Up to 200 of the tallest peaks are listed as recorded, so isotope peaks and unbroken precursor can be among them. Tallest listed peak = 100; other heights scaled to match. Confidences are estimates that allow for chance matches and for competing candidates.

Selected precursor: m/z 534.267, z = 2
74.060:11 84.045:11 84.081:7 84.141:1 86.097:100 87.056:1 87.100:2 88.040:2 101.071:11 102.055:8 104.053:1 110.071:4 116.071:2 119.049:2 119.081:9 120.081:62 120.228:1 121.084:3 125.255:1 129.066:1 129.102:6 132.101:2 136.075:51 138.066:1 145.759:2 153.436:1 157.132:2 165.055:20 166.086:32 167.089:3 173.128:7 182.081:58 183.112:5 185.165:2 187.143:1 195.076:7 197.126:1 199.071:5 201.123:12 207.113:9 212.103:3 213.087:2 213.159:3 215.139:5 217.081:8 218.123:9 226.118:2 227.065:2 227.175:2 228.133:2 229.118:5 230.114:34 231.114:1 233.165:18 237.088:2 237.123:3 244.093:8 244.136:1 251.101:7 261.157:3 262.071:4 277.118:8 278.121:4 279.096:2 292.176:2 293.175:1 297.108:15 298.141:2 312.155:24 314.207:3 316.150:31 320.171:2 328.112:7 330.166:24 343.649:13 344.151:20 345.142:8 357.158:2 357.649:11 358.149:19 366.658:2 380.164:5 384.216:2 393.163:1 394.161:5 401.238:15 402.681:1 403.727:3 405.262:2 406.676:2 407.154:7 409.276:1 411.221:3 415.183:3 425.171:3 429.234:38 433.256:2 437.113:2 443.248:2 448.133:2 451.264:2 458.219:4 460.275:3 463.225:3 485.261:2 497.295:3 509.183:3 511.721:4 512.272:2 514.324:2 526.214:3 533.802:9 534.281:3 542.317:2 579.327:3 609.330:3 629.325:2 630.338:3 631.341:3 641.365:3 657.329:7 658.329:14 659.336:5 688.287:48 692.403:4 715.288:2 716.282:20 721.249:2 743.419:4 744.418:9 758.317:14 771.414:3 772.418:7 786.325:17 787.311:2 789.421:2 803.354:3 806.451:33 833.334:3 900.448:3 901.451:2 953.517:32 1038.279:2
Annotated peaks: 182.081: y1 +Y | 297.108: y2 +D | 425.171: y3 +Q | 526.214: y4 +T | 201.123: b2 +IS | 330.166: b3 +E | 429.234: b4 +V | 542.317: b5 +I | 279.096: y2-H2O | 407.154: y3-H2O | 509.183: y4-NH3 | 183.112: b2-H2O | 312.155: b3-H2O | 411.221: b4-H2O | 173.128: a2 | 401.238: a4 | 514.324: a5 | 298.141: internal SEV-H2O | 314.207: internal VIT | 316.150: internal SEV | 345.142: internal TQD | 443.248: internal EVIT | 74.060: T immonium | 84.045: E-H2O immonium | 86.097: L/I immonium | 88.040: D immonium | 101.071: Q immonium | 102.055: E immonium | 136.075: Y immonium | 87.100: L/I immonium M+1
First choice: ISEVITQDY
Certainty: 99%
Modified residues: none
Chemical formula: C47H74N10O18
Calculated mass: 1066.5183 Da
Backbone bonds with an ion: 7 of 8
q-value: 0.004
From protein: Nuclear receptor corepressor 2 (NCOR2, Q9Y618)
Protein positions: 2136-2144
Species: Homo sapiens
Precursor neutral mass: 1066.519 Da

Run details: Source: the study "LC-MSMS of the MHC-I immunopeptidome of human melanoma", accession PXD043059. The sample material stems from Homo sapiens. Conditions of this sample: extract: MHC class I immunoprecipitated peptides. Enzyme: none (no digestion step). These spectra were measured on orbitrap.